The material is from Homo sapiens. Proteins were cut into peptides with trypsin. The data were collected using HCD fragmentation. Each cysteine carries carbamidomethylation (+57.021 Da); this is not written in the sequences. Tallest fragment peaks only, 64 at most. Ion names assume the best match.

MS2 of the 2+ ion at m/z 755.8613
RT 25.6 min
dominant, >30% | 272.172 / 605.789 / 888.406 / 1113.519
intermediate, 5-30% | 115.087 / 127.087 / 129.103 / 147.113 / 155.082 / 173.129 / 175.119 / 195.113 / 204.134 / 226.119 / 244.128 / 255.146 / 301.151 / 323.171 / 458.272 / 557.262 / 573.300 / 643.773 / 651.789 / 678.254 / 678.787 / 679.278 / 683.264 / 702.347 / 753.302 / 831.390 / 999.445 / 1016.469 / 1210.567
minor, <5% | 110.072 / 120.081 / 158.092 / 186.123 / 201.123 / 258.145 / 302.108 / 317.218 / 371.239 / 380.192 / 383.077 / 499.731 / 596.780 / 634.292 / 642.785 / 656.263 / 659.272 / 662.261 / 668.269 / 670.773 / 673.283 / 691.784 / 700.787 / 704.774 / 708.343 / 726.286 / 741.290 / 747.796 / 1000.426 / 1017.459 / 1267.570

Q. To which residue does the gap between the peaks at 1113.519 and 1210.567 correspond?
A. Observed difference: 97.048. Matching residue: proline (P). Residue mass: 97.053.

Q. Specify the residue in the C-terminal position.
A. Arginine (R).

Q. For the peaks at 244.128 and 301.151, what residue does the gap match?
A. It works out to 57.023, which fits glycine (G) (residue mass 57.021).

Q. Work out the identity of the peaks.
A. 175.12 (y1 +R), 272.17 (y2 +P), 371.24 (y3 +V), 458.27 (y4 +S), 573.30 (y5 +D), 702.35 (y6 +E), 831.39 (y7 +E), 888.41 (y8 +G), 1016.47 (y9 +Q), 1113.52 (y10 +P), 557.26 (y10++), 1210.57 (y11 +P), 605.79 (y11++), 634.29 (y12++ +G), 244.13 (b2 +[Carbamyl]-SL), 301.15 (b3 +G), 158.09 (y1-NH3), 255.15 (y2-NH3), 999.45 (y9-NH3), 499.73 (y9-H2O++), 596.78 (y11-H2O++), 226.12 (b2-H2O), 380.19 (b4-H2O), 127.09 (int(GP-CO)), 155.08 (int(GP)), 195.11 (int(PP)), 323.17 (int(PPQ))

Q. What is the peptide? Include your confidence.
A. [Carbamyl]-SLGPPQGEEDSVPR (very strong)

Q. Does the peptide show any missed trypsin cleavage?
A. Zero missed sites.

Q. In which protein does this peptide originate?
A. DNA-dependent protein kinase catalytic subunit (PRKDC, P78527), residues 2107 to 2120.

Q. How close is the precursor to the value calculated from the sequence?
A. Error +1.4 ppm vs. calculated m/z 755.8603.

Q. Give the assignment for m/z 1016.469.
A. The m/z 1016.469 peak is y9, meaning the last 9 residues (QGEEDSVPR), charge 1+.